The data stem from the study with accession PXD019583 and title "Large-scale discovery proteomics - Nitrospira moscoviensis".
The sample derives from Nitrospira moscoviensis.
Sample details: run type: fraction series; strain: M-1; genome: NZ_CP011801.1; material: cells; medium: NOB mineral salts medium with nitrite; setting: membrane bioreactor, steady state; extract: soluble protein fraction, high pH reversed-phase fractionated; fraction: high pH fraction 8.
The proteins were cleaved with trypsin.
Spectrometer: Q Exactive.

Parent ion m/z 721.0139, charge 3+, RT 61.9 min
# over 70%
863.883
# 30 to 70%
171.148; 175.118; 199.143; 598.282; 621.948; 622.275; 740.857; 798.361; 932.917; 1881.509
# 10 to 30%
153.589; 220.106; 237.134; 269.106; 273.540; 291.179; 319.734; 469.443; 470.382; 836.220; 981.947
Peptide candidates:
* VVVHMDGLDEYLQSDRER | probable
Theoretical neutral mass: 2160.0270 Da; Precursor error: -3.3 ppm; Cleavages seen: 7 of 17; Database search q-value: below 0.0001; Protein: Uncharacterized protein (NITMOv2_1725, A0A0K2GB22); Position in protein: 357-374; Organism: Nitrospira moscoviensis; Stretches of unproven order: G7-D9, E10-E17
Fragment matches:
* 863.88 = y14²⁺
* 621.95 = y15³⁺
* 171.15 = a2
* 740.86 = y12²⁺
* 175.12 = y1
* 199.14 = b2
* 798.36 = y13²⁺
* 598.28 = y9²⁺
* 237.13 = VH internal
* 981.95 = y16²⁺
* 269.11 = HM internal